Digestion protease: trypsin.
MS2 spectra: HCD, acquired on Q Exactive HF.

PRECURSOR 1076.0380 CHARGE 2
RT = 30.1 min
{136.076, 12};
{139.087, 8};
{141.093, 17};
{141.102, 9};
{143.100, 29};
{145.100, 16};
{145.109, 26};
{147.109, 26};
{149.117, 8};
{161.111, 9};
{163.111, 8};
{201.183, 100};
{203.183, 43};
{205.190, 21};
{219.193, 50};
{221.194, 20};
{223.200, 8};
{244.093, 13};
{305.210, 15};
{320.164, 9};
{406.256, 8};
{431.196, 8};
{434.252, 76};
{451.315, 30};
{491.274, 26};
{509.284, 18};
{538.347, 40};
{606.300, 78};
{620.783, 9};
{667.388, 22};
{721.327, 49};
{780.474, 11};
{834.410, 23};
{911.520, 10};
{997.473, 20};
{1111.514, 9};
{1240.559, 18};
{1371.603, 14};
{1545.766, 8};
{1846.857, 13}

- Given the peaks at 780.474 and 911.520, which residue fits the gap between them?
  The gap is 131.046, which matches methionine (M), residue mass 131.040.

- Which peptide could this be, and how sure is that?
  (+304.21)-EGN(+0.98)DLYNEMIESK(+304.21)
Estimated confidence: secure, 99%

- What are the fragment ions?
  {"451.315": "y1", "538.347": "y2", "667.388": "y3", "780.474": "y4", "911.520": "y5", "1545.766": "y10", "434.252": "b1", "491.274": "b2", "606.300": "b3", "721.327": "b4", "834.410": "b5", "997.473": "b6", "1111.514": "b7", "1240.559": "b8", "1371.603": "b9", "406.256": "a1", "244.093": "int NE", "136.076": "Imm-Y", "305.210": "tag ion"}

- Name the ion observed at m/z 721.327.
  Ion b4 is the peak at m/z 721.327: the first 4 residues (EGND), charge 1+.